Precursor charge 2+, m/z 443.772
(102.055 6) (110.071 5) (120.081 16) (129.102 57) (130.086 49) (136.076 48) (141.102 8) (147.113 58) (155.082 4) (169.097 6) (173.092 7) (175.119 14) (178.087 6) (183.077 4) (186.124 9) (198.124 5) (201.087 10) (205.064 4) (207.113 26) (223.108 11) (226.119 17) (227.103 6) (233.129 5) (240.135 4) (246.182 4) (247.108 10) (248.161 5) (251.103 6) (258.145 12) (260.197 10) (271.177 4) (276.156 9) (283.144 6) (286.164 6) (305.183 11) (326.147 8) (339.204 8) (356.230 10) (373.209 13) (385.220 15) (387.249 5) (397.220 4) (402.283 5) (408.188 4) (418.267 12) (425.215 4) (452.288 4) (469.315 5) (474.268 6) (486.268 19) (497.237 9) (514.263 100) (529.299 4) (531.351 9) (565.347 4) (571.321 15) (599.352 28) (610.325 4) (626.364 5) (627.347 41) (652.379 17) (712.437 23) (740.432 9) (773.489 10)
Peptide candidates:
  RVEEILK - 0.80
  none of these - 0.20
Ions assigned:
- 514.263: b4
- 147.113: y1
- 129.102: y1-18
- 130.086: y1-17
- 627.347: b5
- 599.352: a5
- 712.437: a6
- 486.268: a4
- 385.220: b3
- 260.197: y2
- 740.432: b6
- 497.237: b4-17
- 102.055: imm(E)
- 610.325: b5-17

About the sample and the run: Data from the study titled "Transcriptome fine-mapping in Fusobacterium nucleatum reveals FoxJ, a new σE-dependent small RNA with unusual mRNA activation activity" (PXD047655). Source species: Fusobacterium nucleatum subsp. nucleatum ATCC 23726. Cleavage enzyme: trypsin. Fragmentation: HCD; instrument: Orbitrap Fusion.